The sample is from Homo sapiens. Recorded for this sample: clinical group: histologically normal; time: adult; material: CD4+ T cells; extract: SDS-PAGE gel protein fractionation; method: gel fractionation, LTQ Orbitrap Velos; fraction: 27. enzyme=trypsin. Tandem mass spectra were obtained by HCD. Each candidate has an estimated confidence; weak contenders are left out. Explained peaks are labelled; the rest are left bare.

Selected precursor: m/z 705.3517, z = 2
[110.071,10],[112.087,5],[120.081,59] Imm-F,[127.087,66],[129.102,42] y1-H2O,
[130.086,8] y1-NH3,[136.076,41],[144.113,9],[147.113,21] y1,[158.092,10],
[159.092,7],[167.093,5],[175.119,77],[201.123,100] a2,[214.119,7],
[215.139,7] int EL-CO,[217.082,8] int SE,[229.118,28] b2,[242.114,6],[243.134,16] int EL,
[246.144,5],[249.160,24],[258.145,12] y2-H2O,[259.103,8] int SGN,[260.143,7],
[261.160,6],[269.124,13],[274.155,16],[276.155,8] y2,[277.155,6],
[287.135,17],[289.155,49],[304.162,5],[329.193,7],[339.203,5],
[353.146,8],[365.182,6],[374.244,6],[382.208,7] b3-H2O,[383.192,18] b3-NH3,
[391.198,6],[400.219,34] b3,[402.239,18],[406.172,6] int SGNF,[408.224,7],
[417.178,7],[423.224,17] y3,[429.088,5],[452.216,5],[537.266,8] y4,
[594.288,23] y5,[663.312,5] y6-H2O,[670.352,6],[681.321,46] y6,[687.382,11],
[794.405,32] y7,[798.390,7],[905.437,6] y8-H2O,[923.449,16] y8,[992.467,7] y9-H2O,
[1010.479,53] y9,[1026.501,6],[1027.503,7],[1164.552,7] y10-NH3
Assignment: DLK(+43.01)SELSGNFEK
Reliability: probable, 90%
Next best: (+43.01)-DLKSELSGNFEK, unlikely, 5%
The doubt is over which residue is modified.
Calculated mass: 1408.6834 Da
Precursor mass error: +3.8 ppm
Share of listed intensity explained: 54%
Cleavages seen: 10 of 11
Protein's organism: Homo sapiens
Precursor neutral mass: 1408.689 Da